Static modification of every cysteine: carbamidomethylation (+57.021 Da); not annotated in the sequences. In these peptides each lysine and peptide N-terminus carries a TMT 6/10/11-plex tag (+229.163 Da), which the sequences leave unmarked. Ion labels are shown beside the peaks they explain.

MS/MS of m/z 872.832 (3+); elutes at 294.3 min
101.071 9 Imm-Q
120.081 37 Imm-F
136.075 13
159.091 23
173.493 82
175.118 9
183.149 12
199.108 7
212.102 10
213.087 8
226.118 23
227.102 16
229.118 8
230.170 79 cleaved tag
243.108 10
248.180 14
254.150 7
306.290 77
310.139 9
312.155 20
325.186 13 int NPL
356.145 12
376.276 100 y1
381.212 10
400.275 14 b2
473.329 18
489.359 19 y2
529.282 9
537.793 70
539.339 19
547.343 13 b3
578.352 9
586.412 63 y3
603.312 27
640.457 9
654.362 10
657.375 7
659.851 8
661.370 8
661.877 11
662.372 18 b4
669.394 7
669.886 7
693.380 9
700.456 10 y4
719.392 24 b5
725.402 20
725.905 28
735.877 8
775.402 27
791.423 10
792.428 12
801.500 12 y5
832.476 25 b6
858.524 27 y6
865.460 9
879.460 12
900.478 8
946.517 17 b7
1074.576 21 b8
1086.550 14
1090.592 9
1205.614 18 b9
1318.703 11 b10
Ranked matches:
* AVFN[+0.9840]GLNQMIVVELGTNPLK - firm
Modified residues: deamidation on N4
Formula: C113[13C]8H200N26[15N]2O33S
Monoisotopic mass: 2615.4762 Da
Matched intensity: 41%
Bond coverage: 15 of 19
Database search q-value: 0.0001

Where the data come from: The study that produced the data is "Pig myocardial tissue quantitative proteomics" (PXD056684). Taxon: Sus scrofa domesticus. Recorded for this sample: strain: Large White; material: myocardial tissue. Enzyme used for proteolysis: trypsin. The measurements used Orbitrap Fusion as the mass spectrometer and HCD for fragmentation.